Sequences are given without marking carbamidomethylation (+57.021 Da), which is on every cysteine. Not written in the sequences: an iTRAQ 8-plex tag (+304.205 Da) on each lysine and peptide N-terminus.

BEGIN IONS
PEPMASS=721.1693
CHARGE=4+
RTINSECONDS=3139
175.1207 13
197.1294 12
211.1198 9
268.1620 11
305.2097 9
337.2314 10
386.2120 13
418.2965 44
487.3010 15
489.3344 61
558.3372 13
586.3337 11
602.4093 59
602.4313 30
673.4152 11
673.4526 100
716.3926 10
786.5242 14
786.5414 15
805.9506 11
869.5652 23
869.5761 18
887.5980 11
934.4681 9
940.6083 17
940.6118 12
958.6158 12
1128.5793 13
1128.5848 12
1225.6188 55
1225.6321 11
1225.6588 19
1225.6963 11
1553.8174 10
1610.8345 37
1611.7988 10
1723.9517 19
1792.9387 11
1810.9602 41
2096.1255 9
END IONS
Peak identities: 175.1207 [y1+]; 487.3010 [y5+]; 558.3372 [y6+]; 716.3926 [y8+]; 934.4681 [y10+]; 1128.5848 [y12+]; 1225.6321 [y13+]; 1553.8174 [y16+]; 1610.8345 [y17+]; 1723.9517 [y18+]; 1810.9602 [y19+]; 2096.1255 [y22+]; 418.2965 [b1+]; 489.3344 [b2+]; 602.4093 [b3+]; 673.4526 [b4+]; 786.5414 [b5+]; 887.5980 [b6+]; 958.6158 [b7+]; 1792.9387 [y19-H2O+]; 869.5761 [b6-H2O+]; 940.6118 [b7-H2O+]; 386.2120 [internal-GTAR]; 305.2097 [whole tag]
Leading candidate: IALALTAISLGTARPPPSMSAAGLAAR [0.99]
Formula: C120[13C]7H221N36[15N]O36S
Calculated monoisotopic mass: 2880.6526 Da
Mass error: -1.6 ppm
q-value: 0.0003
Protein match: Serine/arginine repetitive matrix protein 2 (Srrm2, Q8BTI8)
Position in protein: 2133-2159

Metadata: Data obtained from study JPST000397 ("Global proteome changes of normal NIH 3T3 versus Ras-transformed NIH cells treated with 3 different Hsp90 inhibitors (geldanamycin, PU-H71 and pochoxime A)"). The sample originates from Mus musculus. Conditions of this sample: material: cultured fibroblast cells; time: 24 h treatment; medium: DMEM with 10% fetal bovine serum; mixed in run: normal NIH-3T3 and Ras-transformed NIH-3T3 cells treated with vehicle (DMSO), geldanamycin, PU-H71 or pochoxime A. Protease for the digest: trypsin. Analysis was carried out on TripleTOF 5600.